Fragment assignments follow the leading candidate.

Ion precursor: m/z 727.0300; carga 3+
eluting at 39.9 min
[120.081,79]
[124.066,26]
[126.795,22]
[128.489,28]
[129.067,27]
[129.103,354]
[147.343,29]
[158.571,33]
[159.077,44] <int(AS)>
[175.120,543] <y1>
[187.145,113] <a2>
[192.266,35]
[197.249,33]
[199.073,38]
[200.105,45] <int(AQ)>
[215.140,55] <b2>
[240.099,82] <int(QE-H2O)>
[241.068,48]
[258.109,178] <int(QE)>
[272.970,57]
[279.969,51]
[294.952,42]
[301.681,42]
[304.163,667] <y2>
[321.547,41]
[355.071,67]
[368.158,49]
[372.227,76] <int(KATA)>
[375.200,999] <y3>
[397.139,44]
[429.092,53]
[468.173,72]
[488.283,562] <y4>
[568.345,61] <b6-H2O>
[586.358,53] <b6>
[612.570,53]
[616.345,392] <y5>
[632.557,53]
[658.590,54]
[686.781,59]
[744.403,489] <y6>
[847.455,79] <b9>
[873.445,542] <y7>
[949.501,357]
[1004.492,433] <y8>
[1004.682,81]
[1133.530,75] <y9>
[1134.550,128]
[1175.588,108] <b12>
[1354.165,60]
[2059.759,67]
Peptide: TLKATASSSAQEMEQQLAER
Confidence: 99%
Theoretical neutral mass: 2178.0587 Da
Precursor error: +4.4 ppm
Backbone bonds with an ion: 12 of 19
Protein: COP9 signalosome complex subunit 7b (COPS7B, Q9H9Q2)
Residues: 219-238
Species: Homo sapiens
Precursor neutral mass: 2178.068 Da

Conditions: Origin (species): Homo sapiens. Digestion: trypsin. Frag. method: HCD.